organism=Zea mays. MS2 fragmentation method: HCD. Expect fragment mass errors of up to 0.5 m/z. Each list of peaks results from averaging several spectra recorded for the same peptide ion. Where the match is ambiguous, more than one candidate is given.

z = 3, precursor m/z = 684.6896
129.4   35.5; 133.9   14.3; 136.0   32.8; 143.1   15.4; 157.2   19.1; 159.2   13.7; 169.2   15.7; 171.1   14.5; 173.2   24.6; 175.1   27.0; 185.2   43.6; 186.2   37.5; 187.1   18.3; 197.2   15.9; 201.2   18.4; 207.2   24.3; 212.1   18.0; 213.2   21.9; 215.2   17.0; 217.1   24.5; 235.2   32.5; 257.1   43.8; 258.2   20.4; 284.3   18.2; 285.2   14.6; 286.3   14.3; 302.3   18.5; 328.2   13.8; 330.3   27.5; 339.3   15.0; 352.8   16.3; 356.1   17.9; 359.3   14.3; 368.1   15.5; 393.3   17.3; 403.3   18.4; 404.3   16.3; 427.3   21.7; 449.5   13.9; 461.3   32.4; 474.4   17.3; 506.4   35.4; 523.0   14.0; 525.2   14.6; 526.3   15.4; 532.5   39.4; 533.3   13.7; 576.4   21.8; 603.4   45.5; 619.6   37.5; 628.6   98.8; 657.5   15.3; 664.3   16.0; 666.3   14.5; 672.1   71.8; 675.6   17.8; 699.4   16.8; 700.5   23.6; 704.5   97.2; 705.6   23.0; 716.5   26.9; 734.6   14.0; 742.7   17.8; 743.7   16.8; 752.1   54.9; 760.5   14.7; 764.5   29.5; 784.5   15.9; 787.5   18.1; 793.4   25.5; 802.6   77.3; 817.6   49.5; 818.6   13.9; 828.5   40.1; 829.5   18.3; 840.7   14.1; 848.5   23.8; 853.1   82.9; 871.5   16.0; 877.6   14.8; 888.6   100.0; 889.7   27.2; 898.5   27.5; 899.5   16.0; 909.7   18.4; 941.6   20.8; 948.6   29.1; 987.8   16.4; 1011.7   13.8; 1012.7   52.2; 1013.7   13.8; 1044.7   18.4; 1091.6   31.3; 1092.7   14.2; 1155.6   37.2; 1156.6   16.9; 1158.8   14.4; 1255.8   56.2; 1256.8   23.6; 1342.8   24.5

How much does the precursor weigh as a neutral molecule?
It is 2051.047 Da, since (m/z − 1.00728) × 3 gives that value.

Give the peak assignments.
461.3 y4; 532.5 y5 +A; 603.4 y6 +A; 302.3 y6^2+; 704.5 y7 +T; 352.8 y7^2+; 817.6 y8 +I; 888.6 y9 +A; 1044.7 y11 +GV; 523.0 y11^2+; 1158.8 y12 +N; 1255.8 y13 +P; 628.6 y13^2+; 1342.8 y14 +S; 672.1 y14^2+; 752.1 y15^2+ +C(cam); 802.6 y16^2+ +T; 853.1 y17^2+ +T; 909.7 y18^2+ +L; 235.2 b2 +FS; 787.5 b16-H2O^2+; 207.2 a2; 330.3 b3-H2O or y10^3+; 705.6 y7 isotope; 818.6 y8 isotope; 889.7 y9 isotope; 1256.8 y13 isotope

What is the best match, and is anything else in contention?
  FSLTTC(cam)SPNGVAITAAGTRK	0.99

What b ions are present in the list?
b2.

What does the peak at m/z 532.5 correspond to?
The ion y5 accounts for m/z 532.5: the last 5 residues (AGTRK), charge 1+.

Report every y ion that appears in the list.
y4, y5, y6, y7, y8, y9, y11, y12, y13, y14, y15, y16, y17 and y18.